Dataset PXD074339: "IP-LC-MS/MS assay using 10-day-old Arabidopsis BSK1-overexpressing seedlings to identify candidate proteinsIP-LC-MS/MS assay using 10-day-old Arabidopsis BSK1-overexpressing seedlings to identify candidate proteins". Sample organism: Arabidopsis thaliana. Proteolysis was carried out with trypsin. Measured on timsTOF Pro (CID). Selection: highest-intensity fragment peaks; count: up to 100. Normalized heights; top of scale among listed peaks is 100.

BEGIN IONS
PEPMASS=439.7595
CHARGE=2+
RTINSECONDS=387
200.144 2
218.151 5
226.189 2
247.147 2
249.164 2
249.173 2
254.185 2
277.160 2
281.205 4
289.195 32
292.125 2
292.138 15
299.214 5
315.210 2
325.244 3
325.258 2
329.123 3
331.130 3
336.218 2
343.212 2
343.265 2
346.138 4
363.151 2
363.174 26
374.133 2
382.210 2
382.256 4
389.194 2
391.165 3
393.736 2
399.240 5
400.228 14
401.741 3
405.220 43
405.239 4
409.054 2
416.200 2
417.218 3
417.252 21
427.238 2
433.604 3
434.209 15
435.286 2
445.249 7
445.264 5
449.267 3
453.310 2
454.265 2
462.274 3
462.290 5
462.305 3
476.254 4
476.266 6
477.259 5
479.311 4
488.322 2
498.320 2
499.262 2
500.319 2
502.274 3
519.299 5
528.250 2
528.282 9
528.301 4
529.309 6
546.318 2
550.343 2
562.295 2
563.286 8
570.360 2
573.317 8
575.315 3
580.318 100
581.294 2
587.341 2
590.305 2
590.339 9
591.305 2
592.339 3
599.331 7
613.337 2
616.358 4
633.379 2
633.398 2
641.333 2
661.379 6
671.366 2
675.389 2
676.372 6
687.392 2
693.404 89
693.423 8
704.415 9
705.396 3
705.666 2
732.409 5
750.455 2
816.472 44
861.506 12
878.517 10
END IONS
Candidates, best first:
#1 (+57.02)-KIYQAAK	medium
#2 K(+57.02)IYQAAK	very low
Too few site-determining ions to place the modification firmly.
Measured neutral mass: 877.504 Da
Identified fragments (best match): {"218.15": "y2 +AK", "289.20": "y3 +A", "417.25": "y4 +Q", "580.32": "y5 +Y", "693.40": "y6 +I", "299.21": "b2 +(+57.02)-KI", "462.27": "b3 +Y", "590.34": "b4 +Q", "661.38": "b5 +A", "732.41": "b6 +A", "200.14": "y2-H2O", "399.24": "y4-H2O", "400.23": "y4-NH3", "563.29": "y5-NH3", "676.37": "y6-NH3", "281.21": "b2-H2O", "445.25": "b3-NH3", "573.32": "b4-NH3", "633.38": "a5", "704.42": "a6", "878.52": "parent", "363.17": "internal-YQA", "405.22": "internal-IYQ", "434.21": "internal-YQAA", "476.25": "internal-IYQA"}